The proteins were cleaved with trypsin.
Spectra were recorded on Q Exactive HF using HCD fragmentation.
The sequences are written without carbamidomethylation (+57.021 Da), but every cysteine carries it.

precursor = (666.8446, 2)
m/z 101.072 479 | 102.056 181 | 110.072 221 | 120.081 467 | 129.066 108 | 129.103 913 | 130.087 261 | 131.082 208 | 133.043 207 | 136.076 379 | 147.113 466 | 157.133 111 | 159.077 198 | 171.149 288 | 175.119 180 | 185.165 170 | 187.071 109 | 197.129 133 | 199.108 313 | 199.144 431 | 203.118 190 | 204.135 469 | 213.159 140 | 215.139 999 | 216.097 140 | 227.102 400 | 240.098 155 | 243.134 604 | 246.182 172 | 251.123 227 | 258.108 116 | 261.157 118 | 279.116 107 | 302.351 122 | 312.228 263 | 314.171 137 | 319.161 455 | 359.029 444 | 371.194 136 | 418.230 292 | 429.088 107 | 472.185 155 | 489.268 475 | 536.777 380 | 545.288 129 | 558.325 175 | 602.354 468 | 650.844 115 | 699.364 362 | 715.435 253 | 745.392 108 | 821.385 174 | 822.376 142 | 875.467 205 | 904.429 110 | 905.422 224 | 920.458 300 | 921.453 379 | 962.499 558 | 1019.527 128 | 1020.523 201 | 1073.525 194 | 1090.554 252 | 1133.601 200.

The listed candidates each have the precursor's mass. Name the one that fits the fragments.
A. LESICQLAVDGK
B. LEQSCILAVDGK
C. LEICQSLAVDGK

Answer: B

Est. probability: 99%
Ion assignments: 101.072 = Imm-Q | 102.056 = Imm-E | 129.103 = y1-H2O | 130.087 = y1-NH3 | 133.043 = Imm-C(cam) | 147.113 = y1 | 204.135 = y2 | 215.139 = a2 | 243.134 = b2 | 319.161 = y3 | 371.194 = b3 | 418.230 = y4 | 489.268 = y5 | 536.777 = y10-H2O²⁺ | 602.354 = y6 | 715.435 = y7 | 875.467 = y8 | 962.499 = y9 | 1073.525 = y10-NH3 | 1090.554 = y10